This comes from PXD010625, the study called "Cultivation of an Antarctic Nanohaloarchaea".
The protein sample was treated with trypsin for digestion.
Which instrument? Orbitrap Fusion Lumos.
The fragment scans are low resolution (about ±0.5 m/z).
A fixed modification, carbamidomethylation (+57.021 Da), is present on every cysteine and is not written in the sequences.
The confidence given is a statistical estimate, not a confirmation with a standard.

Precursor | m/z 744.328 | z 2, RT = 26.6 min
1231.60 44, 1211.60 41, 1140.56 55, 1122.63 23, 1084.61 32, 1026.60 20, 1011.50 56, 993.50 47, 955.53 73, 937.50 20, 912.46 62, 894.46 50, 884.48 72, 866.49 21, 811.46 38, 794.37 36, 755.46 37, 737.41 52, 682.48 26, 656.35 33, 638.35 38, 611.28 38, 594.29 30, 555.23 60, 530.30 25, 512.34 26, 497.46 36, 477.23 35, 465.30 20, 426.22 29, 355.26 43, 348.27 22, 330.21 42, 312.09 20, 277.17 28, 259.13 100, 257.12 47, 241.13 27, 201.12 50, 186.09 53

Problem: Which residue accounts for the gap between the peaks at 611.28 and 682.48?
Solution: The distance between the peaks is 71.20, which fits the residue mass of alanine (A), 71.04.

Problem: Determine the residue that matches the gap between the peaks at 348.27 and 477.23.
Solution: Measured gap 128.96 versus residue mass 129.04: a match to glutamate (E).

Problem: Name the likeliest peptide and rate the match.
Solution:
1. ANAPGAEAETVEAEE 0.99

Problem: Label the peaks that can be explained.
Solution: 186.09 is b2, 257.12 is b3, 277.17 is y2, 348.27 is y3, 465.30 is b6-NH3, 477.23 is y4, 594.29 is b7-NH3, 611.28 is b7, 682.48 is b8, 794.37 is b9-NH3, 811.46 is b9, 894.46 is b10-H2O, 912.46 is b10, 993.50 is b11-H2O, 1011.50 is b11, 1122.63 is b12-H2O, 1140.56 is b12, 1211.60 is b13, 1231.60 is y12

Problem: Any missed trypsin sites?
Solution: No.